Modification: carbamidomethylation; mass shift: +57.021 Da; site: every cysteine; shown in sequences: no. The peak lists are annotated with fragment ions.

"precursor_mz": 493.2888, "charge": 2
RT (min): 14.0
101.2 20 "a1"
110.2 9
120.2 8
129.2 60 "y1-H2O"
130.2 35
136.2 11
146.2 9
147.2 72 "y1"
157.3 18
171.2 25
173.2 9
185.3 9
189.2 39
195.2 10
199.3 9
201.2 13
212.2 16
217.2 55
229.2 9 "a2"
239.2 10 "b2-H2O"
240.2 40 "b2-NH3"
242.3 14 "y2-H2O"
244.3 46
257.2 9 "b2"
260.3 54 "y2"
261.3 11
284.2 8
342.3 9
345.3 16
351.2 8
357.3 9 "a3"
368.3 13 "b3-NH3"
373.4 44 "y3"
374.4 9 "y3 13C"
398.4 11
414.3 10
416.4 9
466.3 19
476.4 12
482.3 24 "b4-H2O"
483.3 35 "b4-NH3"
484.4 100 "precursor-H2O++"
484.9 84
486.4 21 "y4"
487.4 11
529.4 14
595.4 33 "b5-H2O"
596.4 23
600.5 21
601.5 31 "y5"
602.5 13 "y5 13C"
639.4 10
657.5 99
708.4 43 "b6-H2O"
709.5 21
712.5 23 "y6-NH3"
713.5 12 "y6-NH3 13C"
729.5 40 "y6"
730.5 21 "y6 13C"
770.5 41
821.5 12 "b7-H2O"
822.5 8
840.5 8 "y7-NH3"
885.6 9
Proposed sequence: QQQDILLK, 0.99
Elemental formula: C43H76N12O14
Precursor mass error: +2.7 ppm
Bonds covered: 6 of 7
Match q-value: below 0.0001
From protein: histidine kinase (Nmar_1349, A9A2K6)
Stretches of unproven order: none

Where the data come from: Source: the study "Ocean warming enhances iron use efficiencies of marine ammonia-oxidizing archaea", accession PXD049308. Sample species: Nitrosopumilus maritimus SCM1. The sample: strain: SCM1; material: whole cells; medium: trace metal clean medium with 1 mM ammonia. Proteolytic enzyme: trypsin. Acquired on Orbitrap Fusion. Low-resolution MS/MS; allow 0.5 m/z on fragment masses.